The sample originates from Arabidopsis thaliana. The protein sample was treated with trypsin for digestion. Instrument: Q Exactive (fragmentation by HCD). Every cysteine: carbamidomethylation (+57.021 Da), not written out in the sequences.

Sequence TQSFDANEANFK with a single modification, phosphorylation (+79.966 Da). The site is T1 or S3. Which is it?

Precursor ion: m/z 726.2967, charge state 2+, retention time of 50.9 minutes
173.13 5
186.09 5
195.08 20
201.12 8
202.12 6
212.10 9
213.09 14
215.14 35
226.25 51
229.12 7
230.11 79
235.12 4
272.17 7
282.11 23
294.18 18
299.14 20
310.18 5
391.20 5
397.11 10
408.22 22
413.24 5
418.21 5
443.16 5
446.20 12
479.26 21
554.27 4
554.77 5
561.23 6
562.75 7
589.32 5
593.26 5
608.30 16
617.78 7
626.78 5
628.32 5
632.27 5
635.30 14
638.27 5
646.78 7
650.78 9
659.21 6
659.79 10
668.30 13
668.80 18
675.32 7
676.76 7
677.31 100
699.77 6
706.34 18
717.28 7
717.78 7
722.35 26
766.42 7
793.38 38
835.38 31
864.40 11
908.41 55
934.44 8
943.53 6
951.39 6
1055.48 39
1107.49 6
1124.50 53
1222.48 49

Modified at S3: TQS[+79.9663]FDANEANFK. S3 fits b2 at 230.11 and y10 at 1222.48; the alternative, T1, fails to.

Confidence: secure
Ion assignments:
186.09,internal AN
202.12,a2
212.10,b2-H2O
213.09,b2-NH3
230.11,b2
294.18,y2
299.14,b3-H3PO4
391.20,y3-NH3
397.11,b3
408.22,y3
446.20,b4-H3PO4
479.26,y4
561.23,b5-H3PO4
562.75,y10-H3PO4++
608.30,y5
626.78,y11-H3PO4++
632.27,b6-H3PO4
659.21,b5
677.31,precursor-H3PO4++
717.78,precursor-NH3++
722.35,y6
793.38,y7
908.41,y8
1055.48,y9
1124.50,y10-H3PO4
1222.48,y10